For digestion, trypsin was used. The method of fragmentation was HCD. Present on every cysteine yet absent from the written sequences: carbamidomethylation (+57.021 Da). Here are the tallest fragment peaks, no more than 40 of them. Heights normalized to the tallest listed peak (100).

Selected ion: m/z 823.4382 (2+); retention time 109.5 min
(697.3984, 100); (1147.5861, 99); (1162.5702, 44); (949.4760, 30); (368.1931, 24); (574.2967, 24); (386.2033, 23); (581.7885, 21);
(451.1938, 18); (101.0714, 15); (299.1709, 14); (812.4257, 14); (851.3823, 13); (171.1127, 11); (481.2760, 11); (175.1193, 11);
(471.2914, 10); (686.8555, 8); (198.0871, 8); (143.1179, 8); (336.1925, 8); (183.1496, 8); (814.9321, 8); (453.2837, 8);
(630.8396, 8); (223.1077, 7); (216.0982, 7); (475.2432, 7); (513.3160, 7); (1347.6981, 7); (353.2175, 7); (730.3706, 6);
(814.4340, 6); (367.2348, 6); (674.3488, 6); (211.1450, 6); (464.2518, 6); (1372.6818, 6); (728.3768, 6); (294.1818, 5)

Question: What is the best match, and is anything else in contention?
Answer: GLQSLPTHDPSPLQR (confident)

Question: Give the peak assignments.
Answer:
175.1193,y1
513.3160,y4
812.4257,y7
1147.5861,y10
574.2967,y10++
630.8396,y11++
1347.6981,y12
674.3488,y12++
171.1127,b2
299.1709,b3
386.2033,b4
949.4760,b9
475.2432,b9++
368.1931,b4-H2O
481.2760,b5-H2O
143.1179,a2
814.4340,precursor-H2O++
814.9321,precursor-NH3++
183.1496,internal-LP-CO
198.0871,internal-QS-H2O
211.1450,internal-LP
216.0982,internal-QS
451.1938,internal-PTHD
101.0714,imm. Q